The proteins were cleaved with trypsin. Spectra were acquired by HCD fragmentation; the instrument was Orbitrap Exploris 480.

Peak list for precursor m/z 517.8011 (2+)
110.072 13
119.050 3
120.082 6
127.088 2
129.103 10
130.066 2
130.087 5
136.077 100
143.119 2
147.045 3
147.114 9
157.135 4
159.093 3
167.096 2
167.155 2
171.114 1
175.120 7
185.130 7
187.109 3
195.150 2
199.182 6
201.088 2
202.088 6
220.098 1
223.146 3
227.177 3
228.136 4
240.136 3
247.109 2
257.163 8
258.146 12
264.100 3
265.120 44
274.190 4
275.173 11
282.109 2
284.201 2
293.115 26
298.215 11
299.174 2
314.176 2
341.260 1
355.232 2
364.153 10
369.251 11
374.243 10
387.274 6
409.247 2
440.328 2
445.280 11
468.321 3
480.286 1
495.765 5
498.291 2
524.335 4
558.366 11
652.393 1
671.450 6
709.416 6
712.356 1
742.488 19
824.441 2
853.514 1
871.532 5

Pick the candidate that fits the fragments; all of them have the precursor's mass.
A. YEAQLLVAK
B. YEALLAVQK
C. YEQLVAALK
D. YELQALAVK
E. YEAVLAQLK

B, that is, YEALLAVQK. Matched b and y ion counts: 6 for A, 11 for B, 4 for C, 4 for D and 6 for E.

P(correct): 99%
Interpreted peaks:
- y1+, 147.11
- y2+, 275.17
- y3+, 374.24
- y4+, 445.28
- y4++, 223.15
- y5+, 558.37
- y6+, 671.45
- y7+, 742.49
- y8+, 871.53
- b2+, 293.12
- b3+, 364.15
- y1-H2O+, 129.10
- y1-NH3+, 130.09
- y2-H2O+, 257.16
- y2-NH3+, 258.15
- y8-H2O+, 853.51
- a2+, 265.12
- AV-CO internal, 143.12
- AL-CO internal, 157.14
- AV internal, 171.11
- AL internal, 185.13
- LL-CO internal, 199.18
- EA internal, 201.09
- LL internal, 227.18
- VQ internal, 228.14
- LAV internal, 284.20
- ALL internal, 298.22
- AVQ internal, 299.17
- EAL internal, 314.18
- ALLA internal, 369.25
- immonium Y, 136.08